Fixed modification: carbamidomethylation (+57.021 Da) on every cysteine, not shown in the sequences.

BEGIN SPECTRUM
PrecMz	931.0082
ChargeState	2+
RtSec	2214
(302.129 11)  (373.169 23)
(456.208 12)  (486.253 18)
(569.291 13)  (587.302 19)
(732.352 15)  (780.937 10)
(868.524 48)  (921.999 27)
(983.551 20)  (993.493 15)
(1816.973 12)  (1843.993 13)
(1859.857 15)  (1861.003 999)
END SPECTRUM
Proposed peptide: TAEALTYKDPIEVAALR, probability 90%
Molecular formula: C83H137N21O27; Precursor mass error: +1.4 ppm; Intensity explained: 95%
Peaks accounted for:
precursor: 1861.003
y8: 868.524
precursor-18^2: 921.999
b4: 373.169
y9: 983.551
b6: 587.302
b5: 486.253
b9: 993.493
b7-18: 732.352
b6-18: 569.291
b3: 302.129

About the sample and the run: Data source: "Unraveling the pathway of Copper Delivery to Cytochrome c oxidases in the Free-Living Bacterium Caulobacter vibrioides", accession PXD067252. Biological source: Caulobacter vibrioides NA1000. Conditions of this sample: strain: NA1000; material: whole cells. The proteins underwent trypsin digestion. The data come from timsTOF Pro.